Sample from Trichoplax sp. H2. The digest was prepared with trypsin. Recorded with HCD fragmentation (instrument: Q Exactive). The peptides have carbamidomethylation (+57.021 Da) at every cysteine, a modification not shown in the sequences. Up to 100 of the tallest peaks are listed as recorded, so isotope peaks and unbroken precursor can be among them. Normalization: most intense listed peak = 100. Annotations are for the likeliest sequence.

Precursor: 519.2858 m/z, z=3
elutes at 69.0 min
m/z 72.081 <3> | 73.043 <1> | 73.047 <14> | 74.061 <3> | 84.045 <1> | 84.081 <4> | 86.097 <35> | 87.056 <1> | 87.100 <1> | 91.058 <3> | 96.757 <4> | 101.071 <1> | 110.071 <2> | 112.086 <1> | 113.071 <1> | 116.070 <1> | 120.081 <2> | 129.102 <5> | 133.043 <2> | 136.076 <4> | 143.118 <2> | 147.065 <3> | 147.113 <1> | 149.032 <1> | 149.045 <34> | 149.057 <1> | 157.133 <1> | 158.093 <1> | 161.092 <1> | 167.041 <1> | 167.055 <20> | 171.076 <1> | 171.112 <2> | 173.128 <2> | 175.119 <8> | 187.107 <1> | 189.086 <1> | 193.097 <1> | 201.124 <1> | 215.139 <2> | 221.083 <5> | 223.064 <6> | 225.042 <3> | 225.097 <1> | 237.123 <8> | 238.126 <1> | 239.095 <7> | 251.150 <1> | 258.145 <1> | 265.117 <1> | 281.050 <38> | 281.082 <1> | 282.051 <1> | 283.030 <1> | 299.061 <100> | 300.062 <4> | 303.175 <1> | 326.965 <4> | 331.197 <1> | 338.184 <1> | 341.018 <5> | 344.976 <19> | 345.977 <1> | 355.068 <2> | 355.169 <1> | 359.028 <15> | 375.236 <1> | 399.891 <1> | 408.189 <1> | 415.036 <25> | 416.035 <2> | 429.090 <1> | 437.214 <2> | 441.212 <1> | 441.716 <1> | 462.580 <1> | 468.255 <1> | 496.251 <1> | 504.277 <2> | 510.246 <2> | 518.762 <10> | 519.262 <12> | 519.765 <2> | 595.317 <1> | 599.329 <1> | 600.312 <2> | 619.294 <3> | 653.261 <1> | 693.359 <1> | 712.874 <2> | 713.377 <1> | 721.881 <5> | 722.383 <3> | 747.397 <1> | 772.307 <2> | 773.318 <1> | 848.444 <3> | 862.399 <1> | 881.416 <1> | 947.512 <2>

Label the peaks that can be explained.
y1 +R at 175.119; y3 +SI at 375.236; y4 +E at 504.277; y6 +KD at 747.397; y7 +T at 848.444; y8 +V at 947.512; y10²⁺ +HL at 599.329; y12³⁺ +TS at 462.580; y13²⁺ +G at 721.881; b2 +IG at 171.112; b5 +TSH at 496.251; y1-NH3 at 158.093; y13-H2O²⁺ at 712.874; a2 at 143.118; a5 at 468.255; Imm-V at 72.081; Imm-T at 74.061; Imm-E-H2O at 84.045; Imm-K-NH3 at 84.081; Imm-L/I at 86.097; Imm-H at 110.071; Imm-R-NH3 at 112.086; Imm-L/I M+1 at 87.100; y13-H2O²⁺ M+1 at 713.377; y13²⁺ M+1 at 722.383

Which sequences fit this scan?
IGTSHLVTKDESIR
Reliability: 99%